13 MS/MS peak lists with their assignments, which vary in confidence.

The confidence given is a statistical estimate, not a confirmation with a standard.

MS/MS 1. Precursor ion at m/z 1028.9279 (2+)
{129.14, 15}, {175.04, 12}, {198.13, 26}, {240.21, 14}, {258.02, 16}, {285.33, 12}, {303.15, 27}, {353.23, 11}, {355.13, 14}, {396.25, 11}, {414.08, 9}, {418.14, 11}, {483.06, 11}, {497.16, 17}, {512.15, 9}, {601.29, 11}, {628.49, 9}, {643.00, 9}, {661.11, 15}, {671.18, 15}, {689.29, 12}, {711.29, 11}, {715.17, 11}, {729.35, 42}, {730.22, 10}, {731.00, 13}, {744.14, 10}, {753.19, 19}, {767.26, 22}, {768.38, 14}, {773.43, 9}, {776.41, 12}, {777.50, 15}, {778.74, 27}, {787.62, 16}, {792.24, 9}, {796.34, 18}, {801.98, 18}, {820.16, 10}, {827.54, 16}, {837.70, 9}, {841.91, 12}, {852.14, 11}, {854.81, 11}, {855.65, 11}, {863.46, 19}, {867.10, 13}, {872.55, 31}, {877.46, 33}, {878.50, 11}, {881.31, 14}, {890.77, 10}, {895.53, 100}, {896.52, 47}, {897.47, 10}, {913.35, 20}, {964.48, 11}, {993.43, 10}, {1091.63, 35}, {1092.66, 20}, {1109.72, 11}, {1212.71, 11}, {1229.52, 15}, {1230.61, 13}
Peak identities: no assignments
Assignment: unassigned

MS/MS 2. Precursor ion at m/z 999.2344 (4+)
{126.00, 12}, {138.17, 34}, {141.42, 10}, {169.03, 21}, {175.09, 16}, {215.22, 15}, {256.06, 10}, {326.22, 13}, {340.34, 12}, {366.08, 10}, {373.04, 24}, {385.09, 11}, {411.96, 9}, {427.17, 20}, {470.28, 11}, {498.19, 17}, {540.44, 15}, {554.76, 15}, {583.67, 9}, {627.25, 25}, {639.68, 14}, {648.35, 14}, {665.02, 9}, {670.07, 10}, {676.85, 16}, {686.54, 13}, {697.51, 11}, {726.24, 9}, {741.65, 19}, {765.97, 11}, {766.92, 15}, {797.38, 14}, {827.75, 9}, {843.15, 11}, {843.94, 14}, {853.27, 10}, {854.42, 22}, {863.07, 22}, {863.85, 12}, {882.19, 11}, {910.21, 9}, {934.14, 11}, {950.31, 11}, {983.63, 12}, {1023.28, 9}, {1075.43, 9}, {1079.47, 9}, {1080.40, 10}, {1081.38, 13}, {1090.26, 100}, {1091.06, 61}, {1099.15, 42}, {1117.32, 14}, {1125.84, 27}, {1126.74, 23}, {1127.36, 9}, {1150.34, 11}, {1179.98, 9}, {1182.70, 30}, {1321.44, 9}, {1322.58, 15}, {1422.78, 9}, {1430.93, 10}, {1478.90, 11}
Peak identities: {"y1": 175.09, "b3": 256.06, "y3": 373.04, "b4": 385.09, "b5": 498.19, "b6": 627.25, "y12-98(2+)": 648.35, "y12(2+)": 697.51, "b8": 853.27, "y17-98(2+)": 863.07, "b9": 950.31, "b10": 1079.47, "y20(2+) or y21-98(2+)": 1090.26, "b12": 1321.44}
Assignment: SPAELEPEPELEVLLAPVEEAGDADEGTVTRPLS(ph)PTR
Assignment confidence: favoured, 65%
Could also be: SPAELEPEPELEVLLAPVEEAGDADEGT(ph)VTRPLSPTR, outside chance, 20%; SPAELEPEPELEVLLAPVEEAGDADEGTVT(ph)RPLSPTR, outside chance, 10%

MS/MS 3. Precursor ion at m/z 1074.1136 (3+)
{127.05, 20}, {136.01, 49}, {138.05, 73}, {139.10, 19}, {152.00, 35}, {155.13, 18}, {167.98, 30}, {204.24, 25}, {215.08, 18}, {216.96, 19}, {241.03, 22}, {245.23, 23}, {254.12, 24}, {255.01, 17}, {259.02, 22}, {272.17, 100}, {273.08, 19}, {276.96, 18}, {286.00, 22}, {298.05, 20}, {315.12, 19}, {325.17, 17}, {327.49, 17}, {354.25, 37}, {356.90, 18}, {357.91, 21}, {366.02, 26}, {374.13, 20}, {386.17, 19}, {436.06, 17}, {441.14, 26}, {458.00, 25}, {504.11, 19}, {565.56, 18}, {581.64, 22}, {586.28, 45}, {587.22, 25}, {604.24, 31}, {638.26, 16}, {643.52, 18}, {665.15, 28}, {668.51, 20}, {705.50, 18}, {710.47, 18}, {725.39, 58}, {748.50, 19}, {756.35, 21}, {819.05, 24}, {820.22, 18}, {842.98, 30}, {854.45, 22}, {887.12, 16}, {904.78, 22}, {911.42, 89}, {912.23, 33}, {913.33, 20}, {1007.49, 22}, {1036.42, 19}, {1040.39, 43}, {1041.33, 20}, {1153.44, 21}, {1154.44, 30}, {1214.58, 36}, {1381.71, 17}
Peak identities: no assignments
Assignment: no peptide assigned

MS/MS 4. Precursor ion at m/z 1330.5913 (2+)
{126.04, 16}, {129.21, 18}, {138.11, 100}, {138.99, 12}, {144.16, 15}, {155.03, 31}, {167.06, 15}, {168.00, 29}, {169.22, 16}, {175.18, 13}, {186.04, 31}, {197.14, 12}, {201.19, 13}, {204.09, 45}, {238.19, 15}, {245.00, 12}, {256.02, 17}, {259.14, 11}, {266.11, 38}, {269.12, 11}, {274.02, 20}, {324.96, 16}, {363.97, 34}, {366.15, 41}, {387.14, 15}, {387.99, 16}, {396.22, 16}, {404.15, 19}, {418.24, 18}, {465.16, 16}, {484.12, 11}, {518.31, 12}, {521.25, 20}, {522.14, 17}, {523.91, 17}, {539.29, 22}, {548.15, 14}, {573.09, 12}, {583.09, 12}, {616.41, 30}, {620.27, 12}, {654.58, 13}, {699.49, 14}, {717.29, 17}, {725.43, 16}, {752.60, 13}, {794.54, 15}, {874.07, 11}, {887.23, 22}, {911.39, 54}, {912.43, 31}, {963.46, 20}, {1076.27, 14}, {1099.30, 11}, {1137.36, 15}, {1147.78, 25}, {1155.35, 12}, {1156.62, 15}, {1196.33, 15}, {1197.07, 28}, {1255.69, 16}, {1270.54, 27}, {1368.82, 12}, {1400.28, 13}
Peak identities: {"y1": 175.18, "y4": 418.24, "y6": 616.41, "b7-98": 620.27, "y7-18": 699.49, "y7": 717.29, "y9": 911.39, "y9 M+1": 912.43, "y11": 1155.35, "y12": 1270.54}
Assignment: AVPVSPS(ph)AVEEDEDEDGHTVVATAR
Assignment confidence: uncertain, 50%
Could also be: AVPVS(ph)PSAVEEDEDEDGHTVVATAR, uncertain, 45%

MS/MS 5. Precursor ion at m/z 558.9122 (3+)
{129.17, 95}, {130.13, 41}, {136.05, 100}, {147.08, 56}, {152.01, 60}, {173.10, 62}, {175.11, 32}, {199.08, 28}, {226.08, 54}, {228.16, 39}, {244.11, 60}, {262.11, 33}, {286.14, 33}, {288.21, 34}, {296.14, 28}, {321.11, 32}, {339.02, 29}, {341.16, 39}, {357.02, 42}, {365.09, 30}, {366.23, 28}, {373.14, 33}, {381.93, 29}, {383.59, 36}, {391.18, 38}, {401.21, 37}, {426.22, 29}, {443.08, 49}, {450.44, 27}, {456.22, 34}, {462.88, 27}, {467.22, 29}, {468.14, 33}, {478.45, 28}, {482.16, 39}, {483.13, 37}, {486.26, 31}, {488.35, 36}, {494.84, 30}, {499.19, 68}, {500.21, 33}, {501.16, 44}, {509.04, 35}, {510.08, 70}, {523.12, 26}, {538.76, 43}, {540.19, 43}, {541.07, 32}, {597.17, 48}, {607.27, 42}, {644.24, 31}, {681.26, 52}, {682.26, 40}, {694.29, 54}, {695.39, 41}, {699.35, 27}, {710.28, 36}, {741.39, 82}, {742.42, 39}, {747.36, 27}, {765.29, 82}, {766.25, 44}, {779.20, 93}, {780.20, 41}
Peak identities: {"a1 or y1-18": 129.17, "y1": 147.08, "b2": 228.16, "y2": 262.11, "y3": 391.18, "b4": 482.16, "b5-98": 499.19, "b5 or y11(2+)": 597.17, "y5": 607.27, "y6": 694.29, "b7-98": 699.35, "b6": 710.28, "y7": 765.29, "y7 M+1": 766.25}
Assignment: RAS(ph)SDLSIASSEEDK
Assignment confidence: uncertain, 55%
Could also be: RASS(ph)DLSIASSEEDK, uncertain, 40%

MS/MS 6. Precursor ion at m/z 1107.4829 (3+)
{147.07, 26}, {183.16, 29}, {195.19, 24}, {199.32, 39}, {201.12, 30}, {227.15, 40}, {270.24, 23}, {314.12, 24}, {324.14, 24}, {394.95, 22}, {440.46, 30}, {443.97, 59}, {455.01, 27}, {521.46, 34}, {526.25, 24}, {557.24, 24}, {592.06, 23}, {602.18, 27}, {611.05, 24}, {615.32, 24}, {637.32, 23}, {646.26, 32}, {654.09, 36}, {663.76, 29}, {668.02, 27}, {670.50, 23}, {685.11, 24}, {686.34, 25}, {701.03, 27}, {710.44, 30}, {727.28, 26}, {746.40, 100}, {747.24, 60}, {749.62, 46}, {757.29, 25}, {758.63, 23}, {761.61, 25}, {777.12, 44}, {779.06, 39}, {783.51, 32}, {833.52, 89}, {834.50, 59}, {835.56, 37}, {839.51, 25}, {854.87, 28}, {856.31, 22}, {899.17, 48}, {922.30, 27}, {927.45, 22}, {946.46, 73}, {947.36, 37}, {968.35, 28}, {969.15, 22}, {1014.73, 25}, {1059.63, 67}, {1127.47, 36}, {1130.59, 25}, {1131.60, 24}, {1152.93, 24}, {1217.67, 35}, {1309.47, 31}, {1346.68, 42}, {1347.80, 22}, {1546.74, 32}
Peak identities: no assignments
Assignment: no reliable match

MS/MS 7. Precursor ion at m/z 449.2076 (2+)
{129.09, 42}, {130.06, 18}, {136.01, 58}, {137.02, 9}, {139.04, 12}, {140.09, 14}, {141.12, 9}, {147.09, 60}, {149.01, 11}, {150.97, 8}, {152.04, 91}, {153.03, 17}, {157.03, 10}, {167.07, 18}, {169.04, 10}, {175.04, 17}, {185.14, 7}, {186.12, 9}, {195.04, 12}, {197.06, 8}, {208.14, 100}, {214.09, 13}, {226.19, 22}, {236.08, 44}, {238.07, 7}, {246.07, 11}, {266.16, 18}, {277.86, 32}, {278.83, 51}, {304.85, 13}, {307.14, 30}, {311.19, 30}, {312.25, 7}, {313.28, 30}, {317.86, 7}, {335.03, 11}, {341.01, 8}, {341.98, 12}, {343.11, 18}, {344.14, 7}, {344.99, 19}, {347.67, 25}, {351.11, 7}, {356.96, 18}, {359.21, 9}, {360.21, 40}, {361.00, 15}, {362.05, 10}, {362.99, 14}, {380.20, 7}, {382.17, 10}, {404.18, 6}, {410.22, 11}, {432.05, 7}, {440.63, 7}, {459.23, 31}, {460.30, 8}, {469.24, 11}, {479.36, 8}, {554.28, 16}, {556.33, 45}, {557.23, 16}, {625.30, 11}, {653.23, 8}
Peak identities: {"y1-18": 129.09, "y1 or a2": 147.09, "b2-18": 157.03, "b2": 175.04, "y2": 246.07, "y5(2+)": 278.83, "y6-98(2+)": 313.28, "b4-98": 341.01, "b3": 341.98, "y3": 360.21, "y4": 459.23, "y4 M+1": 460.30, "b6-98": 554.28, "y5": 556.33, "y5 M+1": 557.23, "y6-98": 625.30, "b7-98": 653.23}
Assignment: SSS(ph)PVNVK
Assignment confidence: secure, 98%

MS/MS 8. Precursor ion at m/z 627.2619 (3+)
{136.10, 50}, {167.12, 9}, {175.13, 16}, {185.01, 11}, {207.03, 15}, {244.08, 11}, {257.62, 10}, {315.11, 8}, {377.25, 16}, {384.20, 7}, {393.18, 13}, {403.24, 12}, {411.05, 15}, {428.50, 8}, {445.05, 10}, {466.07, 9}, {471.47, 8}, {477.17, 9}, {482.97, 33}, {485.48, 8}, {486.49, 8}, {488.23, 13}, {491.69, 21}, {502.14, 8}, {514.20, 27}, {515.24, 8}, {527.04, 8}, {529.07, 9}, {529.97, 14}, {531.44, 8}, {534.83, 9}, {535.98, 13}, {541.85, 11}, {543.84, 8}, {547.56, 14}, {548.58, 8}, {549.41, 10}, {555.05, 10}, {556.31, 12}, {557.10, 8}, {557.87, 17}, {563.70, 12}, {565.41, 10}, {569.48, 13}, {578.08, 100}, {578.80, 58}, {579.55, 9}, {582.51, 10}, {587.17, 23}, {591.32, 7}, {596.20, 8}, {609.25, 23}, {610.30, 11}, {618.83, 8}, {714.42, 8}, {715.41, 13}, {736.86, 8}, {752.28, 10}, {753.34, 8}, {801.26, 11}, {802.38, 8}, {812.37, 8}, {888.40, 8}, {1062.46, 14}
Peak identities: {"imm(Y)": 136.10, "y1": 175.13, "y4(2+)": 257.62, "y3": 377.25, "b4": 393.18, "y9(2+)": 488.23, "y4": 514.20, "y4 M+1": 515.24, "b11-98(2+)": 534.83, "b12-98(2+)": 578.08, "b6-98": 591.32, "y11(2+)": 596.20, "y6": 714.42, "b14(2+)": 752.28, "y8": 888.40, "y10": 1062.46}
Assignment: AGYTT(ph)DESSSSSLHTTR
Assignment confidence: uncertain, 60%
Could also be: AGYT(ph)TDESSSSSLHTTR, outside chance, 30%; AGYTTDES(ph)SSSSLHTTR, outside chance, 5%

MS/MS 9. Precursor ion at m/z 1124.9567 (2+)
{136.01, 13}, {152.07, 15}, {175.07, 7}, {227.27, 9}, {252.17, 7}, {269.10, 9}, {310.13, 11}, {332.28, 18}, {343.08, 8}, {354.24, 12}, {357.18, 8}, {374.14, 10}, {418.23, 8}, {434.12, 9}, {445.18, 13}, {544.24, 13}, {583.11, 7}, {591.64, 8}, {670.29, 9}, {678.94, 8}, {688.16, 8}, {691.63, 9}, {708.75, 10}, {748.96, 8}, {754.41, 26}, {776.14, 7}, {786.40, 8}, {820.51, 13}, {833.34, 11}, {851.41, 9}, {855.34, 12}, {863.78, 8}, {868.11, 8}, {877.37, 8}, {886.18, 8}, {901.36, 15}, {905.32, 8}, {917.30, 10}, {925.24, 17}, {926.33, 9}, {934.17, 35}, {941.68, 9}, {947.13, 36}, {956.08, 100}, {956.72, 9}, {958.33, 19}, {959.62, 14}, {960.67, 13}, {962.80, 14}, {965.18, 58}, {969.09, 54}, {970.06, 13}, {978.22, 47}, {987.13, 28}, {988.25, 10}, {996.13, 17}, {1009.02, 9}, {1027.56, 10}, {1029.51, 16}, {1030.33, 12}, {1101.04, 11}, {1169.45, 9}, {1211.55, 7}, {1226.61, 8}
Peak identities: {"y1": 175.07, "y3-17": 357.18, "y3": 374.14, "y4": 445.18, "y5": 544.24, "y7": 754.41, "y17-98(2+)": 851.41, "y8": 901.36, "y9": 958.33, "b8-17": 965.18, "y10": 1029.51, "y10 M+1": 1030.33}
Assignment: S(ph)DS(ph)STSRTS(ph)AAGFPLVAAQR
Assignment confidence: outside chance, 15%
Could also be: S(ph)DS(ph)STS(ph)RTSAAGFPLVAAQR, outside chance, 10%; S(ph)DSSTS(ph)RTS(ph)AAGFPLVAAQR, outside chance, 5%; S(ph)DS(ph)STSRT(ph)SAAGFPLVAAQR, outside chance, 5%; another sequence or form, favoured, 65%

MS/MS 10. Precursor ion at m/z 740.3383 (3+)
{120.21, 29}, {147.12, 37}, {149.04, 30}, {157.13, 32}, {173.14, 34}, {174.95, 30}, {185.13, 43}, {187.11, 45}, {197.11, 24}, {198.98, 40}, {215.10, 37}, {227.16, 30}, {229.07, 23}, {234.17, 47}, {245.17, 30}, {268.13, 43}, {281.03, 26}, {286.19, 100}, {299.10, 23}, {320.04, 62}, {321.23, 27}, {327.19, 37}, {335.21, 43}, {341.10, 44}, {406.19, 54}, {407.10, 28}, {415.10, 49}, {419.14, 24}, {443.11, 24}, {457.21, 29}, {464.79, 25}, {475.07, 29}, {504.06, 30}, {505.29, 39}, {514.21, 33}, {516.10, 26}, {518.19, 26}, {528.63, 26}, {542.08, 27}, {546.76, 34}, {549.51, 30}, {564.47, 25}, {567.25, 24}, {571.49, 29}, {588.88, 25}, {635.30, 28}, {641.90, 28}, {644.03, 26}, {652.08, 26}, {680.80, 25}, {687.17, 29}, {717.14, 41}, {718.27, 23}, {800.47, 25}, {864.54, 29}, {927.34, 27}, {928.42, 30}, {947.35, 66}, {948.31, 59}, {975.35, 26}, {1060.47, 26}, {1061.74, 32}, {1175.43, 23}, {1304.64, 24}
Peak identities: {"imm(F)": 120.21, "y1": 147.12, "a2": 157.13, "b2": 185.13, "y2": 234.17, "b3": 286.19, "y3": 335.21, "y4": 406.19, "y5": 505.29, "b13-98(2+)": 687.17, "y8": 864.54, "b9-18": 928.42, "y10-98": 1060.47, "y12-98": 1304.64}
Assignment: LATLFGDVEDLT(ph)DDEVATSK
Assignment confidence: secure, 99%

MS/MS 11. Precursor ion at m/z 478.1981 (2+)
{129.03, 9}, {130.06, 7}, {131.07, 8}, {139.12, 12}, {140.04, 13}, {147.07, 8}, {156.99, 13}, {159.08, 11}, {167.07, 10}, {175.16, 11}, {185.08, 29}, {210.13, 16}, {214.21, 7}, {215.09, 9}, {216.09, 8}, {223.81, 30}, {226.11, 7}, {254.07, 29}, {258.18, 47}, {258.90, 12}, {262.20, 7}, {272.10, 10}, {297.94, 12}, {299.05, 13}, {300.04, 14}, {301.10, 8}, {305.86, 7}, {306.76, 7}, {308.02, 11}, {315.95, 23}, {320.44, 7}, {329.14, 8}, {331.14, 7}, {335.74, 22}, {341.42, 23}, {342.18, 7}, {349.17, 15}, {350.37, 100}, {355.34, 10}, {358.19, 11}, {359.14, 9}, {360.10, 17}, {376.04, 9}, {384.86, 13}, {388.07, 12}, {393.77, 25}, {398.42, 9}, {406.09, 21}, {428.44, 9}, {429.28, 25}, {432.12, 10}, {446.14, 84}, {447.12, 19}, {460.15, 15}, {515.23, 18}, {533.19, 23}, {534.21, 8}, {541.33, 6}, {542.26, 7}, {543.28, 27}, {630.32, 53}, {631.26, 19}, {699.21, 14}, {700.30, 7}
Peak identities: {"a2": 131.07, "y1-18": 156.99, "b2": 159.08, "y1": 175.16, "y4(2+)": 223.81, "y5-18(2+)": 258.18, "y2": 262.20, "a3": 297.94, "y6-18(2+)": 306.76, "b3-18": 308.02, "y3-18": 331.14, "y3": 349.17, "y7-98(2+)": 350.37, "y4": 446.14, "y4 M+1": 447.12, "y5": 533.19, "y5 M+1": 534.21, "y6": 630.32, "y6 M+1": 631.26, "y7-98": 699.21, "y7-98 M+1": 700.30}
Assignment: ASS(ph)PSPSSR
Assignment confidence: probable, 95%

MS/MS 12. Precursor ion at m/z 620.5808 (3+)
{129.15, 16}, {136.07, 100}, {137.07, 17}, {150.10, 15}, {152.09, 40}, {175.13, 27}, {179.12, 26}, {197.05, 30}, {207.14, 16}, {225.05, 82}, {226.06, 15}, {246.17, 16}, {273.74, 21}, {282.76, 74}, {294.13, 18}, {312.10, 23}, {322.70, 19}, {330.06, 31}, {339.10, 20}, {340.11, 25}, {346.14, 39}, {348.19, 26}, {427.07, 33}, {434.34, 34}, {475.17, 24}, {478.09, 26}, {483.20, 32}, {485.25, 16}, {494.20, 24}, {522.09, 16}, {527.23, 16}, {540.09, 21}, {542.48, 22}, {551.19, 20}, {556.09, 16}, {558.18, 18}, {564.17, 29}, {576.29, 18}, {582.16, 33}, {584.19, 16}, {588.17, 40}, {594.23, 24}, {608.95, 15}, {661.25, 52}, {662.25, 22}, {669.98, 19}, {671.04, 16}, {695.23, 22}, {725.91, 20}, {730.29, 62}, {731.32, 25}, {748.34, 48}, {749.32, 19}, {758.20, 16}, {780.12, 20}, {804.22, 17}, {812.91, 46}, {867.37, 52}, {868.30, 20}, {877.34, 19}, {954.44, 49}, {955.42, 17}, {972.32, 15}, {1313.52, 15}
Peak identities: {"y1": 175.13, "a2": 197.05, "b2-18": 207.14, "b2": 225.05, "b5(2+)": 282.76, "b3-18": 294.13, "b3": 312.10, "y3": 346.14, "b6(2+)": 348.19, "y7-98(2+)": 434.34, "y4": 475.17, "y7(2+)": 483.20, "b10-98(2+)": 551.19, "b5": 564.17, "precursor-98(3+)": 588.17, "y5": 661.25, "y5 M+1": 662.25, "b6": 695.23, "y12-98(2+)": 725.91, "y6-98": 730.29, "y6-98 M+1": 731.32, "b12(2+)": 758.20, "y14-98(2+)": 812.91, "y7-98 or a8": 867.37, "b8-18": 877.34, "y11-98": 1313.52}
Assignment: HSSHDMLSHS(ph)WEGNR
Assignment confidence: favoured, 75%
Could also be: HSSHDMLS(ph)HSWEGNR, outside chance, 25%

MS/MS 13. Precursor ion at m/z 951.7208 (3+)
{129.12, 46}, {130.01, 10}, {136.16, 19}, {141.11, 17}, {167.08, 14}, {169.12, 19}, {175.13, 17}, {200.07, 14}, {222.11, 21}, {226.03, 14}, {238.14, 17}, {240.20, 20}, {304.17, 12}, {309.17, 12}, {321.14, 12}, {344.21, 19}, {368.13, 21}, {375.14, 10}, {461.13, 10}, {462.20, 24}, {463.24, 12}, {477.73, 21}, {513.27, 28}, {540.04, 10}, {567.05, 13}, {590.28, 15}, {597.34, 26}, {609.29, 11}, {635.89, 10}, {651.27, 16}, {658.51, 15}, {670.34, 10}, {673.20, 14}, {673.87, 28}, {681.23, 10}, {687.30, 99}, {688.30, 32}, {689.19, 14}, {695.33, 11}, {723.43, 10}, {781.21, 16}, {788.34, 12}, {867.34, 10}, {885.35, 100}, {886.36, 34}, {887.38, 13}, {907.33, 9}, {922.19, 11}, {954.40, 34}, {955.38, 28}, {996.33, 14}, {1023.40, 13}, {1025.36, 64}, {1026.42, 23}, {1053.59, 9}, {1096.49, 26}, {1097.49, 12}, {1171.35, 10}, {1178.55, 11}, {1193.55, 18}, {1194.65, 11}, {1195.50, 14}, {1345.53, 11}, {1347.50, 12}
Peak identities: no assignments
Assignment: no confident match

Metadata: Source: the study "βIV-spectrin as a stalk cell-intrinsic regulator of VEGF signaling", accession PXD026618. This sample is of Mus musculus origin. Cell lysates in-gel digested with trypsin or in-solution digested with sequential TiO2/Fe-NTA phosphopeptide enrichment (n=3 per group); nanoLC-ESI-MS/MS positive mode on Orbitrap Fusion Lumos; Mascot/Scaffold search, Progenesis label-free quantification. The mass spectrometer was Orbitrap Fusion Lumos. MS2 resolution: low (0.5 m/z tolerance).